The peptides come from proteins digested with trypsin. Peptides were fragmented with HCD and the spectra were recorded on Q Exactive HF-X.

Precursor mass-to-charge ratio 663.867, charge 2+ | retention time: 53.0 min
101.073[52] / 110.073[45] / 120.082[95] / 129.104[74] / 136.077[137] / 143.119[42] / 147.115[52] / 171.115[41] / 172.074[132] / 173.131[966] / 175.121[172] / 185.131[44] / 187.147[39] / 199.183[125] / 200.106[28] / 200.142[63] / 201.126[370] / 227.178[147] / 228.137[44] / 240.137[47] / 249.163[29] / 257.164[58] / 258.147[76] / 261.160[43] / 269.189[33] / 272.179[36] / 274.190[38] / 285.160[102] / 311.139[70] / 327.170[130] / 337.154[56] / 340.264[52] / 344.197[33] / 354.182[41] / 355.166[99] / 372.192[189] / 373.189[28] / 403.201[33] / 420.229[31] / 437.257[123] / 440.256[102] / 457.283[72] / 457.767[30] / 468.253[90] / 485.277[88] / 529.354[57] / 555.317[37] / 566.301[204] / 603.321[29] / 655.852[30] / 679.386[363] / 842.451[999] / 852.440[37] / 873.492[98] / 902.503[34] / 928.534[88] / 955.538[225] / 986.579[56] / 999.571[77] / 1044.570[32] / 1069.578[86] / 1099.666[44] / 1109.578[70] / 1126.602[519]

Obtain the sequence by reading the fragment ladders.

The 2+ precursor ion, m/z 663.867, has neutral mass 1325.719 Da.

For the y series, read from the C-terminus and start from water plus a proton (19.018):
y1 175.121: +156.103 = R
y2 274.190: +99.069 = V
y3 437.257: +163.067 = Y
y4 566.301: +129.044 = E
y5 679.386: +113.085 = L/I
y6 842.451: +163.065 = Y
y7 955.538: +113.087 = L/I
y8 1069.578: +114.040 = N
y9 1126.602: +57.024 = G
Step from the last y ion to MH+: 200.12 = tentatively L/I + S, or T + V, order unknown

The b ladder begins at 1.007 (a proton) and is read from the N-terminus:
b2 201.126: +200.119 = tentatively L/I + S, or T + V, order unknown
b3 258.147: +57.021 = G
b4 372.192: +114.045 = N
b5 485.277: +113.085 = L/I

Putting the steps together: <200.119>GNLYLEYVR. This is not a full sequence. Any L could be I.

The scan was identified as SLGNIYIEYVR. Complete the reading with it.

200.119: SL, 200.116 by calculation
Calculated mass 1325.698 Da; observed 1325.719 Da.

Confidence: high, 99%
Fragment assignments: y6 (842.451); a2 (173.131); y9 (1126.602); b2 (201.126); y5 (679.386); y7 (955.538); y4 (566.301); b4 (372.192); y1 (175.121); immonium Y (136.077); int. GN (172.074); y3 (437.257); int. LGN (285.160); b4-NH3 (355.166); b5-NH3 (468.253); b5 (485.277); y8 (1069.578); b3 (258.147); a5 (457.283); y9-NH3 (1109.578); int. NI-CO (200.142); y2-NH3 (257.164); b3-H2O (240.137); int. NI (228.137); int. LG-CO (143.119); b4-H2O (354.182); int. LG (171.115); y2 (274.190); a4 (344.197); y3-NH3 (420.229)